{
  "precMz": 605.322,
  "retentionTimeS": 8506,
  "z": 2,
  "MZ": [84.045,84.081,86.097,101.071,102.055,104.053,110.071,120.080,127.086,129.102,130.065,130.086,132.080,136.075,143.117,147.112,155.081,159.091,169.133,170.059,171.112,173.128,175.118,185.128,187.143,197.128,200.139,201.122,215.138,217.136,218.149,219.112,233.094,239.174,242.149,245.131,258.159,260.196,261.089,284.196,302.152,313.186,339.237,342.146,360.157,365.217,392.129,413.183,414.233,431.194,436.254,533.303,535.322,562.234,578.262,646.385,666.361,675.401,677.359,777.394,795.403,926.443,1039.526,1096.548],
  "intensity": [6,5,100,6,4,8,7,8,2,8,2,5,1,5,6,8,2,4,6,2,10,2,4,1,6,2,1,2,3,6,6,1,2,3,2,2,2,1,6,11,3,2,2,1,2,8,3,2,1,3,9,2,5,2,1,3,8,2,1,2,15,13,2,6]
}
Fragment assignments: 147.112 (y1) | 218.149 (y2) | 365.217 (y3) | 436.254 (y4) | 535.322 (y5) | 666.361 (y6) | 795.403 (y7) | 926.443 (y8) | 1039.526 (y9) | 1096.548 (y10) | 171.112 (b2) | 284.196 (b3) | 129.102 (y1-H2O) | 130.086 (y1-NH3) | 200.139 (y2-H2O) | 201.122 (y2-NH3) | 777.394 (y7-H2O) | 143.117 (a2) | 217.136 (internal LM-CO) | 219.112 (internal AF) | 233.094 (internal ME-CO) | 245.131 (internal LM) | 261.089 (internal ME) | 302.152 (internal GLM) | 342.146 (internal EMV-H2O) | 360.157 (internal EMV) | 392.129 (internal MEM) | 431.194 (internal GLME) | 84.045 (immonium E-H2O) | 84.081 (immonium K-NH3) | 86.097 (immonium L/I) | 102.055 (immonium E) | 104.053 (immonium M) | 120.080 (immonium F)
Rank 1: LGLMEMVAFAK, probability 99%
Theoretical neutral mass: 1208.6297 Da
Cleavages seen: 10 of 10
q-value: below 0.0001
Organism: Sparus aurata
Neutral mass: 1208.629 Da

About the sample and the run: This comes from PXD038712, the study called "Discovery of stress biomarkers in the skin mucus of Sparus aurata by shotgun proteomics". This one is from Sparus aurata. The proteins had been digested by trypsin. Data were collected on Q Exactive.